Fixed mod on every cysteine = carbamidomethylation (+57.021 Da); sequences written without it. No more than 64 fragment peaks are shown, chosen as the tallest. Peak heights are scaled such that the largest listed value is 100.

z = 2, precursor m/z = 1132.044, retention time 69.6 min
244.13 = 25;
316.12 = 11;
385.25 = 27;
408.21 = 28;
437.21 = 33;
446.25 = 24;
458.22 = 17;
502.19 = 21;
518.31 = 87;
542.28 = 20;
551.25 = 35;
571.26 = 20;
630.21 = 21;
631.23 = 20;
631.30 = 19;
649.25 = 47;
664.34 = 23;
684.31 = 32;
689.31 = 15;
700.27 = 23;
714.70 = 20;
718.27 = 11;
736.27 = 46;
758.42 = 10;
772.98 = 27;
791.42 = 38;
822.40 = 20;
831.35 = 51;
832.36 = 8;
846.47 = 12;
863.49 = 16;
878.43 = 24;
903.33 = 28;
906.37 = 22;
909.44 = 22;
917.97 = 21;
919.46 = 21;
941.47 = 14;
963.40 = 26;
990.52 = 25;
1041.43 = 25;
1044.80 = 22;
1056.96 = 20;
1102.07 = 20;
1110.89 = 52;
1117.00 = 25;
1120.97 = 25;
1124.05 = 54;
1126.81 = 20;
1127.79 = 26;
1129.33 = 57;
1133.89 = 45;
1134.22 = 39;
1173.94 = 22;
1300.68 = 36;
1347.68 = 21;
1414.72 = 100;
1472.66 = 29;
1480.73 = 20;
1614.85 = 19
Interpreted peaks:
518.31,y4
791.42,y6
919.46,y8
990.52,y9
1300.68,y13
1414.72,y15
1614.85,y17
649.25,b6
736.27,b7
906.37,b9
963.40,b10
1472.66,b17
631.23,b6-H2O
718.27,b7-H2O
831.35,b8-H2O
316.12,internal-ADE
Putative peptide: [Acetyl]-GSADEFSIGGPGGVAGASWPVFR
Certainty: speculative

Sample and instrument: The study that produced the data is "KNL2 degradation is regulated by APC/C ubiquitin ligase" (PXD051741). Sample from Arabidopsis thaliana. Sample conditions: extract: IgG bead affinity purification, in-gel tryptic digest. Enzymatic digestion was performed using trypsin. Analysis was carried out on maXis.